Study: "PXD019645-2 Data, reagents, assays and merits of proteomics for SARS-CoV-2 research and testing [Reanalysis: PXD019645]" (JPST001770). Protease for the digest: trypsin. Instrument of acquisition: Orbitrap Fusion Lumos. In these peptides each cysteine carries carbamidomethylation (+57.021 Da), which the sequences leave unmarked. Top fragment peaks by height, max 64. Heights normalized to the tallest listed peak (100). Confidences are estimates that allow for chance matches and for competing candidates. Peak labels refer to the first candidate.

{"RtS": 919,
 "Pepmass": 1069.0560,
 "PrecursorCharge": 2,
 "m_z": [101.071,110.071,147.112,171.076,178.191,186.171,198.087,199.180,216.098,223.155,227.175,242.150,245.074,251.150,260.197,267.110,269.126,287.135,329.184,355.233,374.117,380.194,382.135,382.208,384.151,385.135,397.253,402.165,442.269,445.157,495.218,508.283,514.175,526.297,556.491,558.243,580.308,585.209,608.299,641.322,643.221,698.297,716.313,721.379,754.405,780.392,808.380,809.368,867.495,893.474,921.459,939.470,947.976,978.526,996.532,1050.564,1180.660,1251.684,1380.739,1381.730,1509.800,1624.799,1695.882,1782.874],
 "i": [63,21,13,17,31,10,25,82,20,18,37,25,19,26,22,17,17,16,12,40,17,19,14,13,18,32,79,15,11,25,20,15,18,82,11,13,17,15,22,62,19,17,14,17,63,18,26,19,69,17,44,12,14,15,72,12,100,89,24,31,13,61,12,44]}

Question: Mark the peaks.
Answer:
Q immonium: 101.071
H immonium: 110.071
y1: 147.112
QS-H2O internal: 198.087
a2: 199.180
QS internal: 216.098
HL-CO internal: 223.155
b2: 227.175
LQ internal: 242.150
DE internal: 245.074
HL internal: 251.150
y2: 260.197
EH internal: 267.110
QSA-H2O internal: 269.126
QSA internal: 287.135
LQS internal: 329.184
b3: 355.233
DEE internal: 374.117
EHL internal: 380.194
DEH internal: 382.135
y3: 397.253
b4: 442.269
ADEE internal: 445.157
LDEH internal: 495.218
y4-H2O: 508.283
y4: 526.297
y5: 641.322
y6: 754.405
y7: 867.495
b17++: 939.470
y8-H2O: 978.526
y8: 996.532
y9-NH3: 1050.564
y10: 1180.660
y11: 1251.684
y12: 1380.739
y13: 1509.800
y14: 1624.799
y16: 1782.874

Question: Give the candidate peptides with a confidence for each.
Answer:
- LLQSADEEAIAELLDEHLK (almost certain, 99%)

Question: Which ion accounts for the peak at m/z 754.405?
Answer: The identity of the m/z 754.405 peak is y6: the last 6 residues (LDEHLK), charge 1+.

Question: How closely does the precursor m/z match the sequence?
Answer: The theoretical m/z is 1069.0548, which gives an error of +1.1 ppm.